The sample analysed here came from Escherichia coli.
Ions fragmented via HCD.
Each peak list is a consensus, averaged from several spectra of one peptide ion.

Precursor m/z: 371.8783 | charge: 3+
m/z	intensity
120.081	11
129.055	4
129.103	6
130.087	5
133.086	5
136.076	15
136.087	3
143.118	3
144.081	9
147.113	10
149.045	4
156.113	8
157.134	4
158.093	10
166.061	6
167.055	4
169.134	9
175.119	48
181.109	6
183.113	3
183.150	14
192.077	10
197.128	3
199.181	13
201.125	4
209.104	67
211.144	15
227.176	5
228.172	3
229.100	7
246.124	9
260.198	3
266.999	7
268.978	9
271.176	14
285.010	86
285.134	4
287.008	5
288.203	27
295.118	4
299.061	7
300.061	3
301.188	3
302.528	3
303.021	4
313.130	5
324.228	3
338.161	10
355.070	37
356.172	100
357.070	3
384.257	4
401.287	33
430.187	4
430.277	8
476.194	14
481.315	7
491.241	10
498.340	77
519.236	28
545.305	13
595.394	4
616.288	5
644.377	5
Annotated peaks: 175.119: y1 +R, 288.203: y2 +L, 401.287: y3 +L, 498.340: y4 +P, 595.394: y5 +P, 209.104: b2 +AH, 356.172: b3 +F, 519.236: b4 +Y, 616.288: b5 +P, 158.093: y1-NH3, 271.176: y2-NH3, 384.257: y3-NH3, 481.315: y4-NH3, 338.161: b3-H2O, 181.109: a2, 491.241: a4, 183.150: int(PL-CO), 199.181: int(LL-CO), 211.144: int(PL), 227.176: int(LL), 285.134: int(HF), 324.228: int(PLL), 120.081: F immonium, 136.076: Y immonium
Candidate peptides:
1. AHFYPPLLR [confident]
Elemental formula: C55H80N14O11 | Calculated monoisotopic mass: 1112.6131 Da | Cleavages seen: 7 of 8